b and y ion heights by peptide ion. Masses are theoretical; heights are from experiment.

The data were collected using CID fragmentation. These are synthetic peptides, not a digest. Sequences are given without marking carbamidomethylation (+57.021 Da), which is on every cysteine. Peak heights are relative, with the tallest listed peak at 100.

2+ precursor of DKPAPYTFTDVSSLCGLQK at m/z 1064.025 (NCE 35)
412.219 3 b4
445.277 5 y4
509.272 2 b5
605.308 9 y5
672.335 3 b6
677.837 2 y12 2+
718.392 4 y6
761.875 1 b14 2+
773.383 4 b7
805.424 13 y7
858.419 45 y15 2+
892.456 20 y8
893.938 16 y16 2+
920.451 4 b8
942.464 100 y17 2+
990.972 1 b18 2+
991.524 28 y9
1006.512 85 y18 2+
1021.499 5 b9
1106.551 12 y10
1136.526 15 b10
1207.599 17 y11
1235.594 9 b11
1322.626 4 b12
1354.667 15 y12
1409.658 1 b13
1455.715 17 y13
1522.742 7 b14
1618.778 4 y14
1682.773 4 b15
1715.831 46 y15
1739.795 1 b16
1786.868 3 y16
1852.879 5 b17
1883.921 8 y17

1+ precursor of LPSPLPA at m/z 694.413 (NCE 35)
211.144 5 b2
298.176 12 b3
300.192 4 y3
395.229 23 b4
397.245 29 y4
484.277 14 y5
508.313 100 b5
581.329 31 y6
605.366 5 b6

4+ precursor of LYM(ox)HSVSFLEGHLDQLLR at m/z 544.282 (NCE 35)
175.119 1 y1
277.155 4 b2
281.128 1 b4 2+
288.203 2 y2
324.644 3 b5 2+
360.865 4 y9 3+
374.178 9 b6 2+
379.232 1 y6 2+
398.559 10 y10 3+
401.287 2 y3
417.694 5 b7 2+
447.761 20 y7 2+
473.224 7 b12 3+
476.272 38 y8 2+
491.229 7 b8 2+
509.616 2 y13 3+
510.919 1 b13 3+
529.346 8 y4
538.626 1 y14 3+
561.249 2 b4
584.313 5 y15 3+
591.947 1 b15 3+
597.336 32 y10 2+
612.292 10 b10 2+
633.324 79 y16 3+
644.373 6 y5
648.281 2 b5
667.336 1 b17 3+
670.870 43 y11 2+
687.679 56 y17 3+
709.332 3 b12 2+
714.386 100 y12 2+
747.349 9 b6
757.457 6 y6
763.920 4 y13 2+
765.874 2 b13 2+
807.436 4 y14 2+
834.381 3 b7
875.965 3 y15 2+
887.417 2 b15 2+
943.959 1 b16 2+
981.450 3 b8

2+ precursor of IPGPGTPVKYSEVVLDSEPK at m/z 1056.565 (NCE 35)
460.240 16 y4
523.287 5 b6
575.267 6 y5
620.340 1 b7
633.317 1 y11 2+
663.359 2 b13 2+
688.351 8 y6
697.364 8 y12 2+
712.893 3 b14 2+
719.409 8 b8
746.898 2 y13 2+
769.435 3 b15 2+
787.420 6 y7
795.425 6 y14 2+
826.948 6 b16 2+
845.949 3 y15 2+
847.504 9 b9
870.464 3 b17 2+
874.459 2 y16 2+
886.488 5 y8
922.986 46 y17 2+
934.986 37 b18 2+
951.496 100 y18 2+
983.512 5 b19 2+
1000.023 67 y19 2+
1010.567 9 b10
1015.531 12 y9
1097.599 3 b11
1102.563 7 y10
1226.642 6 b12
1265.626 14 y11
1325.710 6 b13
1393.721 10 y12
1424.778 10 b14
1492.789 3 y13
1537.862 4 b15
1589.842 33 y14
1652.889 18 b16
1690.890 2 y15
1739.921 1 b17
1868.964 17 b18
1901.985 4 y18

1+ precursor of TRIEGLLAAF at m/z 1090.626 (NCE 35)
371.240 7 b3
500.283 100 b4
557.304 6 b5
591.350 2 y6
670.388 12 b6
720.393 3 y7
783.472 22 b7
833.477 2 y8
854.509 41 b8
925.547 79 b9
989.578 8 y9

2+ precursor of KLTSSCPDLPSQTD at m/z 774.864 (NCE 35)
363.151 1 y3
517.298 2 b5
547.236 63 y5
657.822 7 b12 2+
660.320 9 y6
677.329 25 b6
708.345 16 b13 2+
872.400 26 y8
889.408 9 b8
1002.492 100 b9
1032.430 4 y9
1099.545 2 b10
1119.462 2 y10
1186.577 4 b11
1206.494 2 y11
1307.542 1 y12
1314.636 7 b12

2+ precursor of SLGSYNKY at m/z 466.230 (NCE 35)
182.081 23 y1
201.123 23 b2
258.145 2 b3
310.176 3 y2
345.177 4 b4
366.172 5 y6 2+
375.693 3 b7 2+
422.714 2 y7 2+
424.219 5 y3
508.240 1 b5
587.282 9 y4
622.283 1 b6
674.314 5 y5
731.336 100 y6
750.378 16 b7

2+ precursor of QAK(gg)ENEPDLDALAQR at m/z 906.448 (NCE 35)
303.178 6 y2
374.215 34 y3
442.241 3 b3
451.241 1 y8 2+
487.299 11 y4
499.767 1 y9 2+
558.336 32 y5
564.288 1 y10 2+
571.283 3 b4
627.784 2 b10 2+
673.363 16 y6
685.326 2 b5
685.831 3 y12 2+
719.844 1 b12 2+
755.363 3 b13 2+
786.447 16 y7
806.900 21 y13 2+
814.369 8 b6
819.392 2 b14 2+
842.418 13 y14 2+
998.527 100 y9
1026.449 3 b8
1127.569 16 y10
1139.533 3 b9
1241.612 17 y11
1254.560 4 b10
1370.655 12 y12
1438.681 4 b12
1509.718 3 b13
1637.777 2 b14

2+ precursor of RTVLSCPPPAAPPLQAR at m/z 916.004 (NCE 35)
357.224 2 b3
374.215 1 y3
460.769 1 y9 2+
470.309 3 b4
504.768 1 b9 2+
509.296 5 y10 2+
540.287 5 b10 2+
557.341 8 b5
575.805 1 b11 2+
584.352 3 y5
624.332 1 b12 2+
672.858 8 b13 2+
681.404 33 y6
717.371 30 b6
752.441 8 y7
814.424 5 b7
823.478 2 y8
920.531 6 y9
1017.584 14 y10
1079.567 15 b10
1114.637 100 y11
1150.604 87 b11
1247.656 3 b12
1274.667 11 y12
1361.699 11 y13
1457.793 6 b14
1474.783 5 y14
1573.852 6 y15
1585.852 3 b15
1656.889 14 b16
1674.900 12 y16

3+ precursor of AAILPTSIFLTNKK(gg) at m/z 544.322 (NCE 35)
256.166 18 b3
261.156 1 y1
359.216 1 y5 2+
369.250 14 b4
432.751 3 y6 2+
503.294 4 y3
532.809 1 y8 2+
583.332 1 y9 2+
604.341 9 y4
631.859 93 y10 2+
688.401 52 y11 2+
717.425 4 y5
744.943 100 y12 2+
767.466 2 b8
780.461 4 y13 2+
864.494 2 y6
914.535 3 b9

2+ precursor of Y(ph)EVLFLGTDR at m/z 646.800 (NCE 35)
290.146 3 y2
354.687 4 y6 2+
373.080 34 b2
391.194 10 y3
411.229 1 y7 2+
448.215 93 y4
460.764 2 y8 2+
472.148 56 b3
525.285 1 y9 2+
561.299 82 y5
585.232 47 b4
708.367 100 y6
732.300 55 b5
821.452 68 y7
845.384 71 b6
902.406 9 b7
920.520 28 y8
1003.454 4 b8
1049.563 2 y9
1118.481 4 b9